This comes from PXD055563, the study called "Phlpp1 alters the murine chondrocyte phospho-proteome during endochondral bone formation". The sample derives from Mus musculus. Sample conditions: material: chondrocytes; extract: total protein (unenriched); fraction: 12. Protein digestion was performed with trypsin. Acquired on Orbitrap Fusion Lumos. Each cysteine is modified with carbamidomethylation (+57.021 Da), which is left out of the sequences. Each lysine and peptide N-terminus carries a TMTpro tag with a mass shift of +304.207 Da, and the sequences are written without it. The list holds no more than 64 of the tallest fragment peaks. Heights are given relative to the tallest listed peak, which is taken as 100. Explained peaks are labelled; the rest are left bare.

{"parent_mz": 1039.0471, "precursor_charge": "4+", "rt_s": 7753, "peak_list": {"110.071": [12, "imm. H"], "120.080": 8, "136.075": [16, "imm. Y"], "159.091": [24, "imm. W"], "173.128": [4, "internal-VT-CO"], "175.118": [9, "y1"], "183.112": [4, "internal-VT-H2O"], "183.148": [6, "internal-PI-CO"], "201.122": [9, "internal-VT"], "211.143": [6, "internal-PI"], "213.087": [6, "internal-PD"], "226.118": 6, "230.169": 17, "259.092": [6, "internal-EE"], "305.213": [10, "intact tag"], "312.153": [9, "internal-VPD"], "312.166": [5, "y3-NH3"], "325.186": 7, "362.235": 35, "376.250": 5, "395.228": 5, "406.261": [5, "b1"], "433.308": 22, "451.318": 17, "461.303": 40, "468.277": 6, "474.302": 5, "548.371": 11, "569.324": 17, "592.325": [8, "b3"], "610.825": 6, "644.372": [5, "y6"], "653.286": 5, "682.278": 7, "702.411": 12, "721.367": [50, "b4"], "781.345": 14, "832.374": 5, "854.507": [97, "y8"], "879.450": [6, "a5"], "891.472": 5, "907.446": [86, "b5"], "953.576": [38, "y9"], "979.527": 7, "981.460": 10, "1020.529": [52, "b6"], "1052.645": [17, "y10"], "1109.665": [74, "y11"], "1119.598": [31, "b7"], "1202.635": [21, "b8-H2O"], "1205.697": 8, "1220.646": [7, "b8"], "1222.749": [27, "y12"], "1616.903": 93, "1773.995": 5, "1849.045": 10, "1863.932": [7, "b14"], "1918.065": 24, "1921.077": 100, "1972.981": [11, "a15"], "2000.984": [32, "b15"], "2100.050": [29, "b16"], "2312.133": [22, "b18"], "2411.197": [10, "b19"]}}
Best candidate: TGEEWLVTVQDTEAHVPDVYEEVLGVVPITTLGPR (very high)
Theoretical neutral mass: 4152.1591 Da; Explained intensity: 60%; Bond coverage: 19 of 34; Protein match: Major vault protein (Mvp, Q9EQK5); Position in protein: 245-279